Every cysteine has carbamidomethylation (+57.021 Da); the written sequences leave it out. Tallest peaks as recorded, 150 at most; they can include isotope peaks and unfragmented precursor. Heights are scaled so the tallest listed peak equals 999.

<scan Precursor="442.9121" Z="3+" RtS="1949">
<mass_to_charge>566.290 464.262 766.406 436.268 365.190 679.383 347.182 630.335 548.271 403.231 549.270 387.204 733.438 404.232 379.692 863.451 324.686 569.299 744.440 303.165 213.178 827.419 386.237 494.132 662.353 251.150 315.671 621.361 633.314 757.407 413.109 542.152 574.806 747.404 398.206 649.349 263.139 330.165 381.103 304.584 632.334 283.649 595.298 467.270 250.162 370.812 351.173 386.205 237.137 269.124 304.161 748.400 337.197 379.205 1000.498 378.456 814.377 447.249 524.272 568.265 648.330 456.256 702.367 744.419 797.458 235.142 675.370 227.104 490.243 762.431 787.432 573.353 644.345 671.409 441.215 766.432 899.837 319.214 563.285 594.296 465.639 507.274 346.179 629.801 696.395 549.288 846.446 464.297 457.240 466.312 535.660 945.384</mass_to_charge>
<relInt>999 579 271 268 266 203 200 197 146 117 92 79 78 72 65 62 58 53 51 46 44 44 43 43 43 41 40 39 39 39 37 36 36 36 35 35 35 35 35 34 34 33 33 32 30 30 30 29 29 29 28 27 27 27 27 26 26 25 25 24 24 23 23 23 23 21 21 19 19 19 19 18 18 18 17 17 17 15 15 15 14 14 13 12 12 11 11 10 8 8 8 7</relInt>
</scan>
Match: HLNVPSIYVER
Assignment confidence: high
Not ruled out: none in contention
Modifications: none; Chemical formula: C60H95N17O17; Intensity explained: 64%; Bonds covered: 8 of 10; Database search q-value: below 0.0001; Stretches of unproven order: H1-L2, E10-R11
Fragment annotation: internal YV-CO at 235.142; b2 at 251.150; internal YV at 263.139; y4++ at 283.649; y2 at 304.161; b6-H2O++ at 315.671; a3 at 337.197; b3-H2O at 347.182; b3 at 365.190; y3-NH3 at 386.205; y3 at 403.231; a4 at 436.268; b4 at 464.262; y4-H2O at 548.271; y4-H2O M+1 at 549.270; y4 at 566.290; b6-H2O at 630.335; y5-NH3 at 662.353; y5 at 679.383; y6 at 766.406; y7-NH3 at 846.446; y7 at 863.451

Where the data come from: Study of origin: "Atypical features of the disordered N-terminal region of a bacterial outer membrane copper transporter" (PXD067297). Biological source: Caulobacter vibrioides NA1000. Recorded for this sample: strain: NA1000; medium: PYE. Proteins were subjected to digestion with trypsin. The spectra were recorded on timsTOF Pro.